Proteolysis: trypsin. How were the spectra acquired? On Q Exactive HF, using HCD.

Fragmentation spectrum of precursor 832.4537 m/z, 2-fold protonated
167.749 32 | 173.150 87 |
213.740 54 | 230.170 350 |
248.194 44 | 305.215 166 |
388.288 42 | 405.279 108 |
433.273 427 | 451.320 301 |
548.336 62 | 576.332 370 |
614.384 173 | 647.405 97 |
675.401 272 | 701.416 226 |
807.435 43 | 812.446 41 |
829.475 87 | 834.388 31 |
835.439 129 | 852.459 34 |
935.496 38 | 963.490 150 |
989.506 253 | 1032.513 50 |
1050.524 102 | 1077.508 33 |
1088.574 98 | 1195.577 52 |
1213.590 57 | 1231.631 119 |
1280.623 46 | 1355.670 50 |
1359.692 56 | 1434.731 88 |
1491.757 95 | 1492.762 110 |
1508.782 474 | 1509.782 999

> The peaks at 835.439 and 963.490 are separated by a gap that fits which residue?
A gap of 128.051 fits glutamine (Q), residue mass 128.059.

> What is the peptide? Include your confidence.
#1 [TMTpro]-QE[Methyl]VC[Carbamidomethyl]QSYK[TMTpro] - 90%

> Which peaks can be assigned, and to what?
433.273 (b(1)) | 576.332 (b(2)) | 451.320 (y(1)) | 675.401 (b(3)) | 989.506 (y(5)) | 701.416 (y(3)) | 614.384 (y(2)) | 305.215 (cleaved tag) | 963.490 (b(5)) | 835.439 (b(4)) | 1231.631 (y(7)) | 405.279 (a(1)) | 1050.524 (b(6)) | 1088.574 (y(6)) | 647.405 (a(3)) | 829.475 (y(4)) | 548.336 (a(2)) | 1213.590 (b(7)) | 1195.577 (b(7)-H2O) | 1032.513 (b(6)-H2O) | 807.435 (a(4)) | 812.446 (y(4)-NH3) | 935.496 (a(5))

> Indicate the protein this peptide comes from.
Annexin A6 (ANXA6, P08133), residues 56 to 63.

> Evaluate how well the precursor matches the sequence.
Theoretical m/z 832.4521; mass error +1.9 ppm.